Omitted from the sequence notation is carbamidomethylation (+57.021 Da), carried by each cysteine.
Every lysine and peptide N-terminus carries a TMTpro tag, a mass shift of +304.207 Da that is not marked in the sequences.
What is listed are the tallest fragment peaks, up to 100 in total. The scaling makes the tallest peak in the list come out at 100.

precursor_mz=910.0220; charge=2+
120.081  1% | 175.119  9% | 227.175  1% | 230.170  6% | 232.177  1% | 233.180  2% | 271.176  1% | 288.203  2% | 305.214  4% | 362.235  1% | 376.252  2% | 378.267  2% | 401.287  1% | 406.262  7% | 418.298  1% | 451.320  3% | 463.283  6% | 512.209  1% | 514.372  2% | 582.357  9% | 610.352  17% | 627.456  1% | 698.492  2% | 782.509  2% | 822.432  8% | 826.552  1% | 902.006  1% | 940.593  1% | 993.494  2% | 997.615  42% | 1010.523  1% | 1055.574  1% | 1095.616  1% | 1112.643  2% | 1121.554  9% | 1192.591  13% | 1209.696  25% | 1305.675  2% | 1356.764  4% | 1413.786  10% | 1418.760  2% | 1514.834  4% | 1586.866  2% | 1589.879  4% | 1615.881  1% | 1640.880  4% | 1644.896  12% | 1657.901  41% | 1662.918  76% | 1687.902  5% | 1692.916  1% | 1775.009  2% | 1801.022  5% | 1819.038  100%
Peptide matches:
* TGFPN(deam)GNQALLLLR, 99%
Chemical formula: C76[13C]7H136N20[15N]2O23; Theoretical neutral mass: 1818.0324 Da; Share of listed intensity explained: 62%; Source protein: Leucine-rich PPR motif-containing protein, mitochondrial (LRPPRC, A0A9F2NB06); Species: Python bivittatus; Order taken from the database: none
Interpreted peaks: immonium F = 120.08; y(1) = 175.12; internal-LL = 227.18; y(2)-NH3 = 271.18; y(2) = 288.20; cleaved tag = 305.21; a(1) = 378.27; y(3) = 401.29; b(1) = 406.26; b(2) = 463.28; internal-PN(deam)GNQ = 512.21; y(4) = 514.37; a(3) = 582.36; b(3) = 610.35; y(5) = 627.46; y(6) = 698.49; b(5) = 822.43; y(7) = 826.55; y(8) = 940.59; b(7) = 993.49; y(9) = 997.62; y(10)-NH3 = 1095.62; y(10) = 1112.64; b(8) = 1121.55; b(9) = 1192.59; y(11) = 1209.70; b(10) = 1305.68; y(12) = 1356.76; y(13) = 1413.79; b(11) = 1418.76; parent = 1819.04

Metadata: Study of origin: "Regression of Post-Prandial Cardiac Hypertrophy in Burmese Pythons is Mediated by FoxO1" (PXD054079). Source species: Python bivittatus. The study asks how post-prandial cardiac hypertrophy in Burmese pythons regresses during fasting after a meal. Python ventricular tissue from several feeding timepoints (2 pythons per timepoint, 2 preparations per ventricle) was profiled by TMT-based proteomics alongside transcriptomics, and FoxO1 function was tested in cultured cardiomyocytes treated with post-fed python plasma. The sample: material: heart ventricle tissue; mixed: pooled feeding timepoints (TMT multiplex). Protease for the digest: trypsin. The measurements were made on Q Exactive HF-X. Fragment peaks have been charge-reduced to 1+ wherever their charge could be determined.